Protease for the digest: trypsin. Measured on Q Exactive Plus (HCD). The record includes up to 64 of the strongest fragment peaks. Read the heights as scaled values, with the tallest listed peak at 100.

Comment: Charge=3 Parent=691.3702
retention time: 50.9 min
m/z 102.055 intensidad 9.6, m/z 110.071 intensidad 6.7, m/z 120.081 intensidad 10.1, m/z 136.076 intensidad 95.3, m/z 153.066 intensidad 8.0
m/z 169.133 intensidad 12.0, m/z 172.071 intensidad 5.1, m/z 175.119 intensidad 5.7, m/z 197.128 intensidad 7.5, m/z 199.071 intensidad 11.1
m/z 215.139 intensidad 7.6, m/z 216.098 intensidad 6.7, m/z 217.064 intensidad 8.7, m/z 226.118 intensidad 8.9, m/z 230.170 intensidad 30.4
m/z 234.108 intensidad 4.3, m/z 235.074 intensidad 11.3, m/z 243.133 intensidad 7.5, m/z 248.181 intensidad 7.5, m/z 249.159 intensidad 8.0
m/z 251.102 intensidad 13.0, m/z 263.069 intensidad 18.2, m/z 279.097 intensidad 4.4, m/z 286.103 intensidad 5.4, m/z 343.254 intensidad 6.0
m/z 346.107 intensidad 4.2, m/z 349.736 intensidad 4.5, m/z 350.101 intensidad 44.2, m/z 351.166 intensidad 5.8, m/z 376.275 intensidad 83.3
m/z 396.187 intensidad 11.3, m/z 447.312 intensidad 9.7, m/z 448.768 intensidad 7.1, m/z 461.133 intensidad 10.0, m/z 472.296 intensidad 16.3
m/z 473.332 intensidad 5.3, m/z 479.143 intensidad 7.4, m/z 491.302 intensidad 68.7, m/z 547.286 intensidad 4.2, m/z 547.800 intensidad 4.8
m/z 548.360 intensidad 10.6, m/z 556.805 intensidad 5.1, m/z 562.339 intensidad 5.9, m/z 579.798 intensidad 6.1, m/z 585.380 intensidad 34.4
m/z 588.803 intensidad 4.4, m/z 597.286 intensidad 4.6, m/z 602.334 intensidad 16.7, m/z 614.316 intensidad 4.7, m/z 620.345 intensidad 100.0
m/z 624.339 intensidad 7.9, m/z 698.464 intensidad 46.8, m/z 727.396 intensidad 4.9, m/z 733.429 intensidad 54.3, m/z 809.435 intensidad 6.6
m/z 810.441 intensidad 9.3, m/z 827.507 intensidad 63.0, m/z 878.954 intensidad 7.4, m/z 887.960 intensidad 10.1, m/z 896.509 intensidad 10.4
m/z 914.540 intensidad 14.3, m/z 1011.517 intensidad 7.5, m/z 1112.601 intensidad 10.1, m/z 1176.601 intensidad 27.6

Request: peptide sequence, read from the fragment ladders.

In neutral form, the 3+ precursor at m/z 691.3702 has a mass of 2071.089 Da.

y series read C-terminus first; origin at water plus a proton (19.018):
y1 376.275: +357.257 = K(+229.16)
y2 491.302: +115.027 = D
y3 620.345: +129.043 = E
y4 733.429: +113.084 = L/I
y6 1011.517: +278.088 = possibly D + Y, or M + M(+15.99)
Between the last y ion and the whole peptide (MH+): 1060.58 = a gap (residues unknown)

In the b series, reading runs from the N-terminus and begins at a proton (1.007):
b1 343.254: +342.247 = L/I with the terminal +229.16
b2 472.296: +129.042 = E
b3 585.380: +113.084 = L/I
b4 698.464: +113.084 = L/I
b5 827.507: +129.043 = E
b6 914.540: +87.033 = S
b8 1176.601: +262.061 = possibly D + M(+15.99), or M + M

b 914.540 plus y 1011.517 differs from the neutral mass plus two protons by 147.05 = M(+15.99)
b 1176.601 plus y 1011.517 differs from the neutral mass plus two protons by 115.01 = D
b 1176.601 plus y 733.429 differs from the neutral mass plus two protons by 163.07 = Y

The peptide matched here is (+229.16)-LELLESM(+15.99)DYLEDK(+229.16); its mass is calculated as 2071.080 Da. Caveat: nothing in these steps tells L from I.

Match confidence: 0.99
Labelled peaks:
y1	376.28
y2	491.30
y3	620.35
y4	733.43
y6	1011.52
b1	343.25
b2	472.30
b3	585.38
b4	698.46
b5	827.51
b6	914.54
b8	1176.60
y3-H2O	602.33
b8-CH4SO	1112.60
int EL-CO	215.14
int SM(+15.99)-H2O	217.06
int SM(+15.99)	235.07
int EL	243.13
int DY-CO	251.10
int M(+15.99)D	263.07
int DY	279.10
int SM(+15.99)D	350.10
int ESM(+15.99)D	479.14
immonium E	102.06
immonium Y	136.08
whole tag	230.17